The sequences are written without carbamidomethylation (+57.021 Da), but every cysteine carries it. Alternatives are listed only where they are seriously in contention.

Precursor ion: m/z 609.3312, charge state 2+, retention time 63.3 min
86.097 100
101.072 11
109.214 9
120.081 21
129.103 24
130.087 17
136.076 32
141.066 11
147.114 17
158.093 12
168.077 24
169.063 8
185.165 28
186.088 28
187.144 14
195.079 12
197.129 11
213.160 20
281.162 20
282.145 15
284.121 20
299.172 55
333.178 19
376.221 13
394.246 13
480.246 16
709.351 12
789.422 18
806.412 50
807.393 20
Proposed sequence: QGILPADFTQK 0.99
Theoretical neutral mass: 1216.6452 Da | Precursor mass error: +2.2 ppm | Protein match: ATP-dependent RecD2 DNA helicase (recD2, A0A0H2ZMS3) | Position in protein: 513-523 | Measured neutral mass: 1216.648 Da | Residues whose order the peaks leave open: Q1-G2, A6-F8, T9-Q10
Assignments: imm L/I (86.097); a1 (101.072); imm F (120.081); y1-18 (129.103); y1-17 (130.087); y1 (147.114); a2 (158.093); b2-18 (168.077); b2-17 (169.063); b2 (186.088); b3-18 (281.162); b3-17 (282.145); b3 (299.172); y3 (376.221); b4-18 (394.246); y6 (709.351); y7 (806.412)

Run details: Species listed for the study: Streptococcus pneumoniae TIGR4 and Streptococcus pneumoniae D39. Filtered lysates separated on Superdex 75 SEC; fractions 4-5 concentrated (10 kDa cutoff), run on 12% SDS-PAGE, Coomassie-stained bands excised and trypsin-digested; LC-MS/MS on Q Exactive HF. The proteins were cleaved with trypsin. The spectra were recorded on Q Exactive HF.